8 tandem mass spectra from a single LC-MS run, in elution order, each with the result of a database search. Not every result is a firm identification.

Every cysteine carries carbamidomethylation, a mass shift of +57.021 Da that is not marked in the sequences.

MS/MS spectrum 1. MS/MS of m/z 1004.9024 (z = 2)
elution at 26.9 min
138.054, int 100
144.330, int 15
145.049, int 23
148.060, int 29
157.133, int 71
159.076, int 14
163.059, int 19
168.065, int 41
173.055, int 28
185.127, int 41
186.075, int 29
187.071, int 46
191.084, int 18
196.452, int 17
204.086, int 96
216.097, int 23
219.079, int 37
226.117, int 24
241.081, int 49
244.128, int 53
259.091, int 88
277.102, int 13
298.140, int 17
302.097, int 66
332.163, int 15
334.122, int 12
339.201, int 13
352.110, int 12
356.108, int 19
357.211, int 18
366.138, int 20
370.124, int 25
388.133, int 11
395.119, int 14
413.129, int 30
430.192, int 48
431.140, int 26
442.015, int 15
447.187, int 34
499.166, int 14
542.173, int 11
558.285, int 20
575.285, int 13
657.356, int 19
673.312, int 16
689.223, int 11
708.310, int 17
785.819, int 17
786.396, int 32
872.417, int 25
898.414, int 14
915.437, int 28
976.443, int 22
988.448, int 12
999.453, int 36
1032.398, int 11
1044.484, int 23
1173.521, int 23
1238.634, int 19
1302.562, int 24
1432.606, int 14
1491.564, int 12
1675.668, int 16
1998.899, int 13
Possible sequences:
1) AISQKEEEEEEEEDGEE 99%
Modifications: none
Chemical formula: C79H121N19O42
Intensity explained: 33%
Cleavages seen: 10 of 16
From protein: Interferon-induced protein 35 (IFI35, A0A671X926)
Position in protein: 363-379
Order not fixed by the main ion series: A1-I2, S3-E6, E12-D14
Marked peaks: 148.060: y1 | 157.133: a2 | 185.127: b2 | 259.091: y2-H2O | 277.102: y2 | 302.097: internal-EDG | 334.122: y3 | 370.124: internal-EEE-H2O | 388.133: internal-EEE | 431.140: y4-H2O | 657.356: b6 | 689.223: y6-H2O | 786.396: b7 | 898.414: b8-NH3 | 915.437: b8 | 1044.484: b9 | 1173.521: b10 | 1302.562: b11 | 1675.668: b14

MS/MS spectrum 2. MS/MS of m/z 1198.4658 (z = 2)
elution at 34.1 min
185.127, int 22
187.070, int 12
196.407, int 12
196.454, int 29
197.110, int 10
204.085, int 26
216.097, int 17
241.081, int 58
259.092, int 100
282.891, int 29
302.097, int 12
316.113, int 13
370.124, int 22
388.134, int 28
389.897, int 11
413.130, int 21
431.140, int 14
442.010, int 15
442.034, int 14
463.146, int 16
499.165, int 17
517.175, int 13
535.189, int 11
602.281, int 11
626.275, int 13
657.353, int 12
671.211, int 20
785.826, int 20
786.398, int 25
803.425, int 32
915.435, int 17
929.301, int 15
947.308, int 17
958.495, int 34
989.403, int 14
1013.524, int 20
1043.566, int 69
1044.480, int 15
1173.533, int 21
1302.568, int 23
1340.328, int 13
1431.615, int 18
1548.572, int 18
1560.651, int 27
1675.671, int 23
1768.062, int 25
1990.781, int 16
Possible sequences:
1) AISQKEEEEEEEEDGEEEEE 99%
Modifications: none
Chemical formula: C94H142N22O51
Intensity explained: 41%
Cleavages seen: 12 of 19
From protein: Interferon-induced protein 35 (IFI35, A0A671X926)
Position in protein: 363-382
Order not fixed by the main ion series: A1-I2, S3-E6, G15-E16
Marked peaks: 185.127: b2 | 259.092: y2-H2O | 302.097: internal-EDG | 316.113: internal-GEE | 388.134: y3-H2O | 431.140: internal-EEDG | 517.175: y4-H2O | 535.189: y4 | 657.353: b6 | 786.398: b7 | 915.435: b8 | 947.308: y8-H2O | 1044.480: b9 | 1173.533: b10 | 1302.568: b11 | 1431.615: b12 | 1560.651: b13 | 1675.671: b14 | 1990.781: b17

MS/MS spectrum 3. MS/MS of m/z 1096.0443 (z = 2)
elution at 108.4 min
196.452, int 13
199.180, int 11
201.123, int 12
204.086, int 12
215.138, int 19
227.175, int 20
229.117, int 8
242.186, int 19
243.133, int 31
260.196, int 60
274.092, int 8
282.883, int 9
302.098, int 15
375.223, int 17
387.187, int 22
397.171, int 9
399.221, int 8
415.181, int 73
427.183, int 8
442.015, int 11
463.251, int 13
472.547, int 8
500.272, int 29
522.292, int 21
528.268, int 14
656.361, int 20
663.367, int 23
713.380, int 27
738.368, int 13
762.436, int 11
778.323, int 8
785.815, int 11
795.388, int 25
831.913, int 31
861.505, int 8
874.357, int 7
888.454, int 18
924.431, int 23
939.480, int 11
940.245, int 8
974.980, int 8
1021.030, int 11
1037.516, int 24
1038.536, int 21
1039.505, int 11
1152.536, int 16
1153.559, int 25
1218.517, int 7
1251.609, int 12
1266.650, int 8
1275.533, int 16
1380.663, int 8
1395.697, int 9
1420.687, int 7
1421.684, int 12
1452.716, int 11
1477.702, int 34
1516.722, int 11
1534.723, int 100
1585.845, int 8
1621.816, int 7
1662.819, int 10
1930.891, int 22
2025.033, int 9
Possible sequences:
1) IEGDLKGPEVDIEGSEFDIK picked at isotope +1 99%
Modifications: none
Chemical formula: C96H152N22O36
Intensity explained: 74%
Cleavages seen: 15 of 19
From protein: AHNAK nucleoprotein (AHNAK, A0A671VWS5)
Position in protein: 2073-2092
Order not fixed by the main ion series: I1-E2, G3-D4, S15-E16, I19-K20
Marked peaks: 201.123: internal-DL-CO | 215.138: a2 | 229.117: internal-DL | 242.186: y2-H2O | 243.133: b2 | 260.196: y2 | 302.098: internal-EGD | 375.223: y3 | 387.187: a4 | 397.171: b4-H2O | 415.181: b4 | 500.272: a5 | 522.292: y4 | 528.268: b5 | 656.361: b6 | 713.380: b7 | 738.368: y6 | 795.388: y7 | 831.913: y15(2+) | 888.454: y16(2+) | 924.431: y8 | 939.480: b9 | 1037.516: y9 | 1038.536: b10 | 1152.536: y10 | 1153.559: b11 | 1251.609: y11 | 1266.650: b12 | 1380.663: y12 | 1395.697: b13 | 1452.716: b14 | 1477.702: y13 | 1516.722: y14-H2O | 1534.723: y14 | 1662.819: y15 | 1930.891: b18

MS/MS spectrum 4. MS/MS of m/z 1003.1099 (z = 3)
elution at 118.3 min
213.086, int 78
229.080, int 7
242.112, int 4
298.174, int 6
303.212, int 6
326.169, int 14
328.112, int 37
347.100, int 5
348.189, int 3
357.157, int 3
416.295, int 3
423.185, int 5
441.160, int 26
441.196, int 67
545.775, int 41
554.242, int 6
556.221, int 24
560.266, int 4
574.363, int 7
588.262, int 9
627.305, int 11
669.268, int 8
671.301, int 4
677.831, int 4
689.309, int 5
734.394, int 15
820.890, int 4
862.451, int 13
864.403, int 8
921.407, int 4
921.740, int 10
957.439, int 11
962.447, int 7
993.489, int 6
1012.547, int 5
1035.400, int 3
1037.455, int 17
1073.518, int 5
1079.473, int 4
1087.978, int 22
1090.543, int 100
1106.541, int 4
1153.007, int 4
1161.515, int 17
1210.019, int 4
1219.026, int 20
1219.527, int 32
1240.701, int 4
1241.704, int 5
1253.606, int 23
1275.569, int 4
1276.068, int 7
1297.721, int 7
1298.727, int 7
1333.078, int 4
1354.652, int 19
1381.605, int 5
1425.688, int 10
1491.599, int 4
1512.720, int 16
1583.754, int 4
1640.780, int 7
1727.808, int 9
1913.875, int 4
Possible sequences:
1) MADAELDFQ(+0.98)TGDAGASATYPMQCSALRK picked at isotope +1 45%
2) MADAELDFQTGDAGASATYPMQCSALRK picked at isotope +2 45%
From protein: Eukaryotic translation initiation factor 5A (EIF5A, A0A671W771)
Position in protein: 1-28
Marked peaks under the best match: 303.212: y2 | 357.157: internal-PMQ | 416.295: y3 | 423.185: internal-SATY | 545.775: y9(2+) | 574.363: y5 | 627.305: y10(2+) | 677.831: y11(2+) | 734.394: y6 | 820.890: y15(2+) | 862.451: y7 | 993.489: y8 | 1073.518: y9-NH3 | 1090.543: y9 | 1253.606: y10 | 1354.652: y11 | 1425.688: y12 | 1512.720: y13 | 1583.754: y14 | 1640.780: y15

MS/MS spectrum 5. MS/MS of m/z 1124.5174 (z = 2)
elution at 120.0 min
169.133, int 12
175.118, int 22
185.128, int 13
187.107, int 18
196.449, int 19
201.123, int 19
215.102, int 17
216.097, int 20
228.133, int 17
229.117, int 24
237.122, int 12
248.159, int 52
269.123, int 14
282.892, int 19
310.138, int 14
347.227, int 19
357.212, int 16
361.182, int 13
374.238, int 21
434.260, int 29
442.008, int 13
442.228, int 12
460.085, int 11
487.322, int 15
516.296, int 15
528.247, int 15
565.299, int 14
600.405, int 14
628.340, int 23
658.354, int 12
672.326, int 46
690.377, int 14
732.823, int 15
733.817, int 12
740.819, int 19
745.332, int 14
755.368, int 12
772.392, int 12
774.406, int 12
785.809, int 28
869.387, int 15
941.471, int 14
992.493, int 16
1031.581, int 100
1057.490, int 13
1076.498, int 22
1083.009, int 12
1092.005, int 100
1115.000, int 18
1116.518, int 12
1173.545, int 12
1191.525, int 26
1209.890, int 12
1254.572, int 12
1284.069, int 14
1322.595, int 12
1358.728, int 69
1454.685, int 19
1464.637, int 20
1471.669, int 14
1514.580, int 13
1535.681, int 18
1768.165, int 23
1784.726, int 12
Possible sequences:
1) LAEQAERYDDMAAAM(+15.99)MSVTK picked at isotope +1 95%
Modifications: oxidation on M15
Chemical formula: C92H151N25O34S3
Intensity explained: 28%
Cleavages seen: 10 of 19
From protein: Tyrosine 3-monooxygenase/tryptophan 5-monooxygenase activation protein, beta polypeptide like (LOC115567184, A0A671V5M6)
Position in protein: 15-34
Order not fixed by the main ion series: L1-A2, E3-Q4, A5-D9, M11-A13, T19-K20
Marked peaks: 185.128: b2 | 248.159: y2 | 347.227: y3 | 434.260: y4 | 442.228: b4 | 565.299: y5 | 732.823: b13(2+) | 992.493: y10-CH4SO | 1076.498: b9 | 1092.005: precursor-CH4SO(2+) | 1115.000: precursor-H2O(2+) | 1191.525: b10 | 1464.637: b13 | 1535.681: b14

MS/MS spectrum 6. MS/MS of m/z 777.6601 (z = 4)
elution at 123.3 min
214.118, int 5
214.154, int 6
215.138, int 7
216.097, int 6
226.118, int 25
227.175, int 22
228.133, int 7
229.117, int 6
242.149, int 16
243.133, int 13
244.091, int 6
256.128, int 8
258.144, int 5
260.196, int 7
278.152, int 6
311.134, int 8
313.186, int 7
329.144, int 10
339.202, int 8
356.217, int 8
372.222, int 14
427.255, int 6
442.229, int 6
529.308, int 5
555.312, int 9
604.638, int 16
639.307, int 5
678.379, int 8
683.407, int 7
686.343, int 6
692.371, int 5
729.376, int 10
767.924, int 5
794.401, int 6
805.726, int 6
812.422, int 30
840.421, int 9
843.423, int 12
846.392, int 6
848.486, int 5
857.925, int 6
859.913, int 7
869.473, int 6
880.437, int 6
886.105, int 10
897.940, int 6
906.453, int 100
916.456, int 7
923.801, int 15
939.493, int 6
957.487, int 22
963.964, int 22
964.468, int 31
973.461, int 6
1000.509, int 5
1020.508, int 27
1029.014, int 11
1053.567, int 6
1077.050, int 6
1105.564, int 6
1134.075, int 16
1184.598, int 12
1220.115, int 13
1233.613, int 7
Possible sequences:
1) LLEAQIATGGIIDPQESHRLPVETAYER picked at isotope +1 99%
Modifications: none
Chemical formula: C136H220N38O45
Intensity explained: 61%
Cleavages seen: 16 of 27
From protein: Plectin (pleca, A0A671YRC3)
Position in protein: 4241-4268
Order not fixed by the main ion series: Q15-E16, S17-L20, P21-E23, T24-R28
Marked peaks: 214.154: internal-QI-CO | 215.138: internal-LE-CO | 216.097: internal-TGG | 226.118: internal-PQ | 227.175: b2 | 228.133: internal-GGI | 229.117: internal-ID | 242.149: internal-QI | 243.133: internal-LE | 311.134: internal-EAQ-H2O | 313.186: internal-AQI | 329.144: internal-EAQ | 356.217: b3 | 427.255: b4 | 442.229: internal-LEAQ | 555.312: b5 | 604.638: y15(3+) | 639.307: y5 | 729.376: y12(2+) | 857.925: y14(2+) | 897.940: y15-NH3(2+) | 906.453: y15(2+) | 963.964: y16(2+) | 964.468: y8 | 1020.508: y17(2+) | 1077.050: y18(2+) | 1105.564: y19(2+) | 1134.075: y20(2+) | 1184.598: y21(2+) | 1220.115: y22(2+)

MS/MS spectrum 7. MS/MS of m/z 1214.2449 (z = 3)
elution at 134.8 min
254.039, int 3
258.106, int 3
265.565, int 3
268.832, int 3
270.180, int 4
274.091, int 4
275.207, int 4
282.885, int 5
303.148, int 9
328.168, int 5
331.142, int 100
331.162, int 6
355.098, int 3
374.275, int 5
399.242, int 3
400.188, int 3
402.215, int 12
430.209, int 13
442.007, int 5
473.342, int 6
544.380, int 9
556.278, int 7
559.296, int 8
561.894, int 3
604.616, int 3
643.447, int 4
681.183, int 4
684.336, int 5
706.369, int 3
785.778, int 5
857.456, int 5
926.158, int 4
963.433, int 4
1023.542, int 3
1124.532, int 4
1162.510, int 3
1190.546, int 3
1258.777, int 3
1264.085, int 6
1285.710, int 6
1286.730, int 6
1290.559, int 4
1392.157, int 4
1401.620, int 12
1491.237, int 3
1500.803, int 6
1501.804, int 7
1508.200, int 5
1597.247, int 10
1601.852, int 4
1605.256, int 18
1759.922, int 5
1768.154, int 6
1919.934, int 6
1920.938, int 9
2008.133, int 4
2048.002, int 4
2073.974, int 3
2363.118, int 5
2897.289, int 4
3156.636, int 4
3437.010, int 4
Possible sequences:
1) CGLVPVMVEQYDEAQCGTTGGTASSYYAVAVVKK picked at isotope +2 90%
Modifications: only the fixed ones
Chemical formula: C157H248N40O53S3
Intensity explained: 61%
Cleavages seen: 14 of 33
Order not fixed by the main ion series: C1-L3, P5-Y11, D12-A14, G17-T18, G20-T22, A23-A28
Marked peaks: 258.106: internal-EQ | 270.180: internal-GLV | 275.207: y2 | 303.148: a3 | 328.168: internal-PVM | 331.142: b3 | 374.275: y3 | 402.215: a4 | 430.209: b4 | 473.342: y4 | 544.380: y5 | 556.278: internal-PVMVE | 643.447: y6 | 684.336: internal-PVMVEQ | 1285.710: y12 | 1500.803: y15 | 1501.804: y15 M+1 | 1601.852: y16 | 1605.256: y30(2+) | 1759.922: y18 | 1919.934: y19 | 1920.938: y19 M+1 | 2048.002: y20 | 2363.118: y23

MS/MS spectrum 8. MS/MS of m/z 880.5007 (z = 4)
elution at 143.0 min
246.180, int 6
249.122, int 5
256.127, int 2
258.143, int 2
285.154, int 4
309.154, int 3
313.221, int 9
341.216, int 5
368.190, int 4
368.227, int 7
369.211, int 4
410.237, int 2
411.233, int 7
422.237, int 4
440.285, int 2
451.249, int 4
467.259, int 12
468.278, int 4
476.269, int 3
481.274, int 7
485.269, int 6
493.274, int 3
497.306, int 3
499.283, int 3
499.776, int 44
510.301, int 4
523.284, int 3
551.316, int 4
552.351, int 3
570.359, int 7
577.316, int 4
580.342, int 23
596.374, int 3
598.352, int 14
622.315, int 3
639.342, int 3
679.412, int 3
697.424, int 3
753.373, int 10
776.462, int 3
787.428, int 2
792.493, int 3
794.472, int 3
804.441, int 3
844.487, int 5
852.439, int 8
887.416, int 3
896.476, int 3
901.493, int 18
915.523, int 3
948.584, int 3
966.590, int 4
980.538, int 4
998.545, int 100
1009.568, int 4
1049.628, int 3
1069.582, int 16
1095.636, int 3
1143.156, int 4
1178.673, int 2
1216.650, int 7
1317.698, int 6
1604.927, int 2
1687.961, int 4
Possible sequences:
1) IGGIGTVPVGR(+0.98)VETGVLKPGTLVTFAPPNLTTEVK 40%
Marked peaks: 246.180: y2 | 249.122: internal-TF | 256.127: internal-PGT | 258.143: internal-GTV | 285.154: internal-GGIG | 309.154: internal-PPN | 313.221: a4 | 341.216: b4 | 369.211: internal-PGTL | 411.233: internal-PVGR(+0.98) | 422.237: internal-PPNL | 451.249: y8(2+) | 468.278: internal-PGTLV | 476.269: y4 | 481.274: b6-H2O | 499.283: b6 | 499.776: y9(2+) | 510.301: internal-PVGR(+0.98)V | 523.284: internal-PPNLT | 570.359: a7 | 577.316: y5 | 580.342: b7-H2O | 598.352: b7 | 639.342: internal-PVGR(+0.98)VE | 776.462: b9-H2O | 794.472: b9 | 804.441: y7 | 901.493: y8 | 980.538: y9-H2O | 998.545: y9 | 1069.582: y10 | 1143.156: b24-H2O(2+) | 1216.650: y11 | 1317.698: y12

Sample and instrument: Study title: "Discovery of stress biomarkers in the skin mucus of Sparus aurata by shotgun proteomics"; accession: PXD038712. The biological source of the sample is Sparus aurata. The sample: material: skin mucus; treatment: hypoxia. Digestion of the proteins employed trypsin. Instrument: Q Exactive.